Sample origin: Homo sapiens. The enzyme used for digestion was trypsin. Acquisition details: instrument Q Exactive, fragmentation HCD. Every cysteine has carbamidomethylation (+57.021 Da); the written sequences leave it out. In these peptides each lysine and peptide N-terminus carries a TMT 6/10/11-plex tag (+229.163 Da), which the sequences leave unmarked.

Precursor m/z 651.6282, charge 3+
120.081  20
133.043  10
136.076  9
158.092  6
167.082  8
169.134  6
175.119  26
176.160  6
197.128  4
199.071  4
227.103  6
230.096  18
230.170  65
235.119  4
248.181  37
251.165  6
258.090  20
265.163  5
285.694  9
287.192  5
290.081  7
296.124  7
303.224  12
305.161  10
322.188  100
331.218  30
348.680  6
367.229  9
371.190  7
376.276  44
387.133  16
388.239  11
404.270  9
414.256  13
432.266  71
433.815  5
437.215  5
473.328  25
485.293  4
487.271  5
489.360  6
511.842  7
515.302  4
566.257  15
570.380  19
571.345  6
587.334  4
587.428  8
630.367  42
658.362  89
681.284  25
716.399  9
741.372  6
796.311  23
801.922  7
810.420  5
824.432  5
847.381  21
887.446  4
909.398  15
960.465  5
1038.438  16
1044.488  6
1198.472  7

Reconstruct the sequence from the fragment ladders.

Precursor neutral mass is 1951.863 Da (m/z 651.6282, charge state 3+).

y series, C-terminal end first, starting from the mass of water plus a proton (19.018):
y1 175.119: +156.101 = R
y2 322.188: +147.069 = F
y3 437.215: +115.027 = D
y4 566.257: +129.042 = E
y5 681.284: +115.027 = D
y6 796.311: +115.027 = D
y7 909.398: +113.087 = L/I
y8 1038.438: +129.040 = E
y9 1198.472: +160.034 = C(+57.02)
Gap from the last y ion to MH+: 754.40 = a gap, not read here

Reading the b ions from the N-terminus, with a proton (1.007) as the start:
b1 331.218: +330.211 = T with the terminal +229.16
b2 432.266: +101.048 = T
b4 658.362: +226.096 = a gap consistent with E + P
b 1044.488: +386.126 = a gap, not read here

b 658.362 plus y 1198.472 differs from the neutral mass plus two protons by 97.04 = P

So far the sequence reads TT[226.096 Da]PCELDDEDFR, with masses in place of the unread parts. Read L as L or I.

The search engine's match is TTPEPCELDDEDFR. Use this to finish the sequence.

226.096 = PE (calculated 226.095)
The whole peptide comes to 1951.867 Da, against 1951.863 measured.

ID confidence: 0.99
Fragment assignments: 120.081 is F immonium; 133.043 is C(cam) immonium; 158.092 is y1-NH3; 175.119 is y1; 227.103 is int(PE); 230.096 is int(PC-CO); 230.170 is whole tag; 258.090 is int(PC); 290.081 is int(CE); 303.224 is a1; 305.161 is y2-NH3; 322.188 is y2; 331.218 is b1; 387.133 is int(EPC); 404.270 is a2; 414.256 is b2-H2O; 432.266 is b2; 437.215 is y3; 566.257 is y4; 630.367 is a4; 658.362 is b4; 681.284 is y5; 796.311 is y6; 909.398 is y7; 1038.438 is y8; 1044.488 is b7; 1198.472 is y9